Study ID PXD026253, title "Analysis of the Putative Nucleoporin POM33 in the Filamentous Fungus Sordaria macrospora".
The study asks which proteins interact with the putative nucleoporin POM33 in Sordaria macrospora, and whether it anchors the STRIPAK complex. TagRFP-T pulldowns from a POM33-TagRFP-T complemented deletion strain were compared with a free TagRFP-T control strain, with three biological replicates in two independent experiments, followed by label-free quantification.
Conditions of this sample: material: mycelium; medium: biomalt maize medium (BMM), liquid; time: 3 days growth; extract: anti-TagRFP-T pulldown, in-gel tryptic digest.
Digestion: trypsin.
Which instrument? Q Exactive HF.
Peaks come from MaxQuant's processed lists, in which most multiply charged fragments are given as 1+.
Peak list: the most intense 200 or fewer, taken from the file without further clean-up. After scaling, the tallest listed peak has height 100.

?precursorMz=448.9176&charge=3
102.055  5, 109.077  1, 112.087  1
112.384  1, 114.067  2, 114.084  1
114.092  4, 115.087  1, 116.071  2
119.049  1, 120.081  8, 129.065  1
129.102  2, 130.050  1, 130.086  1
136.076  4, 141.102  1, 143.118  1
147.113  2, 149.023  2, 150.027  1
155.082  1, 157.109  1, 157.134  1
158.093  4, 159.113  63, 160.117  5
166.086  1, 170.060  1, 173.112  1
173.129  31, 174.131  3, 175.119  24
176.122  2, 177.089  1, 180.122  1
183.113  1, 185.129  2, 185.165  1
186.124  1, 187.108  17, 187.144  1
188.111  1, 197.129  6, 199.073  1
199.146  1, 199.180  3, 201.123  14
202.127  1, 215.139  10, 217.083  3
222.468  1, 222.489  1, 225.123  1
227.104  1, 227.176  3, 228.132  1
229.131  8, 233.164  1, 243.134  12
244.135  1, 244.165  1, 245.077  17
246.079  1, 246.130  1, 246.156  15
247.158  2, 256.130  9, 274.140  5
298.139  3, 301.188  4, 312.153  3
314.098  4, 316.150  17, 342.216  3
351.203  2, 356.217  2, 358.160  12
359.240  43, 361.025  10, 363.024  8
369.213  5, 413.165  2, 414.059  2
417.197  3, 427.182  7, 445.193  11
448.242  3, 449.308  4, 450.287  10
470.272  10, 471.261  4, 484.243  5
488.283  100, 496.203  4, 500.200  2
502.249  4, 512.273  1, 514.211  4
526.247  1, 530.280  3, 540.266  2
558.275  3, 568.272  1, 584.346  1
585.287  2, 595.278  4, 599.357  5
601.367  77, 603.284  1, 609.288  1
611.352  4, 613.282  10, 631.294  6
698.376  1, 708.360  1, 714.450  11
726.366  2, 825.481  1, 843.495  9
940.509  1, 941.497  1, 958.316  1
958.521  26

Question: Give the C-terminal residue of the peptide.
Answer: Arginine, i.e. R.

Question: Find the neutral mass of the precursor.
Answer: 1343.731 Da, from (m/z − 1.00728) × 3.

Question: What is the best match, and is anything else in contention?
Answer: SVSLDEIIEIAR
Certainty: 99%

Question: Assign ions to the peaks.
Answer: 102.055: immonium E, 112.087: immonium R-NH3, 157.109: y1-H2O, 157.134: int. IA-CO, 158.093: y1-NH3, 159.113: a2, 160.117: a2 isotope, 173.129: int. SL-CO, 174.131: int. SL-CO isotope, 175.119: y1, 176.122: y1 isotope, 180.122: y3++, 183.113: int. SL-H2O, 185.129: int. IA, 187.108: b2, 188.111: b2 isotope, 199.180: int. II-CO, 201.123: int. SL, 202.127: int. SL isotope, 215.139: int. EI-CO, 217.083: int. DE-CO, 225.123: int. EI-H2O, 227.176: int. II, 229.131: y2-NH3, 243.134: int. EI, 244.135: int. EI isotope, 245.077: int. DE, 246.079: int. DE isotope, 246.156: y2, 247.158: y2 isotope, 256.130: b3-H2O, 274.140: b3, 298.139: int. SLD-H2O, 301.188: y5++, 316.150: int. SLD, 342.216: y3-NH3, 356.217: int. EII, 358.160: int. LDE, 359.240: y3, 369.213: b4-H2O, 445.193: int. SLDE, 470.272: y4-H2O, 471.261: y4-NH3, 484.243: b5-H2O, 488.283: y4, 502.249: b5, 584.346: y5-NH3, 601.367: y5, 613.282: b6-H2O, 631.294: b6, 714.450: y6, 726.366: b7-H2O, 825.481: y7-H2O, 843.495: y7, 940.509: y8-H2O, 941.497: y8-NH3, 958.521: y8

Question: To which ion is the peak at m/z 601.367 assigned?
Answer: m/z: 601.367 | Ion: y5 | Description: the last 5 residues (IEIAR), charge 1+